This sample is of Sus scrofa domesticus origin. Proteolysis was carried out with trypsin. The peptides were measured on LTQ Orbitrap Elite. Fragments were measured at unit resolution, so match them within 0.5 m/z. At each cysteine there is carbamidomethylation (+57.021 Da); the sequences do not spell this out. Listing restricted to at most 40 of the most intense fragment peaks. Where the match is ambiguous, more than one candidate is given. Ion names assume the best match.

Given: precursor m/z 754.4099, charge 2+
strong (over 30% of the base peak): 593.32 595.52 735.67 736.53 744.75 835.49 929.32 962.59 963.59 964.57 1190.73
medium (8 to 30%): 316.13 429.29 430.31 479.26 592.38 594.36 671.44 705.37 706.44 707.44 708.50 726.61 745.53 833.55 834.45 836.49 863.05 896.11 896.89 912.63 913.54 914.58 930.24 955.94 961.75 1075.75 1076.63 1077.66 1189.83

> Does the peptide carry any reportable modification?
None.

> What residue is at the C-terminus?
Glutamate, written E.

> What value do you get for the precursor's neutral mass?
1506.805 Da, the result of (m/z minus 1.00728) times 2.

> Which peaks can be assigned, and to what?
1190.73 is b10+ | 594.36 is b5+ | 836.49 is b7+ | 1077.66 is b9+ | 430.31 is b4-NH3+ | 316.13 is b3-NH3+ | 707.44 is b6+ | 914.58 is y8+ | 429.29 is b4-H2O+

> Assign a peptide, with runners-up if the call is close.
  FGQNFLEKLIGIE (confidence 0.99)

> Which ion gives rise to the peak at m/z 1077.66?
The signal at m/z 1077.66 corresponds to b9+, namely the first 9 residues (FGQNFLEKL), charge 1+.